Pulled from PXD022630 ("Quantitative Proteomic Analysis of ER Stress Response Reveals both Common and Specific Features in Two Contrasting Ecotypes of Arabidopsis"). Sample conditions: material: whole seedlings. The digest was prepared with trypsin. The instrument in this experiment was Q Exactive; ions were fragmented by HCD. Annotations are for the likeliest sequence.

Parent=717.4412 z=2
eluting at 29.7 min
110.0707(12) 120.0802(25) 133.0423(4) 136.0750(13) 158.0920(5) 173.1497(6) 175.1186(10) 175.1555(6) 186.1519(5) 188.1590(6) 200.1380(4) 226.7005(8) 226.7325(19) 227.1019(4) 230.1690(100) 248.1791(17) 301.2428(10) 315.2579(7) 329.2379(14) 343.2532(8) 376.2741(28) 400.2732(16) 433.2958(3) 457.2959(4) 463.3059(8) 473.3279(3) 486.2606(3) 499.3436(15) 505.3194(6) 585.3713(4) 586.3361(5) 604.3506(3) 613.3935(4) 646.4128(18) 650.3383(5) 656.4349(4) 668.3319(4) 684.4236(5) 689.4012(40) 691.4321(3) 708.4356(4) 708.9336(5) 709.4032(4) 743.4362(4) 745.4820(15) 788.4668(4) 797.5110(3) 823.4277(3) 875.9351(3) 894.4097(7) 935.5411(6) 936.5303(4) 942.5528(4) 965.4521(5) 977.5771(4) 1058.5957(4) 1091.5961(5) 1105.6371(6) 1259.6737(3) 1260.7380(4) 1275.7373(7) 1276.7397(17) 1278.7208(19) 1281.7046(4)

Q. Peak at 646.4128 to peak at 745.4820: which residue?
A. The spacing comes out at 99.0692. That corresponds to valine (V), residue mass 99.0684.

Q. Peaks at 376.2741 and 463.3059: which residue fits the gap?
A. The observed gap, 87.0318, agrees with the residue mass of serine (S), 87.0320.

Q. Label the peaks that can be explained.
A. 376.2741 y1 | 463.3059 y2 | 689.4012 y4 | 788.4668 y5 | 935.5411 y6 | 1105.6371 y8 | 329.2379 b1 | 400.2732 b2 | 499.3436 b3 | 646.4128 b4 | 745.4820 b5 | 1058.5957 b8 | 301.2428 a1 | 708.4356 parent-H2O++ | 708.9336 parent-NH3++ | 120.0802 F immonium | 230.1690 whole tag | 936.5303 y6 iso1

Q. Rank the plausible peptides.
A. (+229.16)-VAVFVPESK(+229.16)
Match probability: 99%

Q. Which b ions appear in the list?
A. b1, b2, b3, b4, b5 and b8.

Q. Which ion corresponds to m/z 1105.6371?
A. The peak at m/z 1105.6371 is the ion y8, which here means the last 8 residues (AVFVPESK), charge 1+.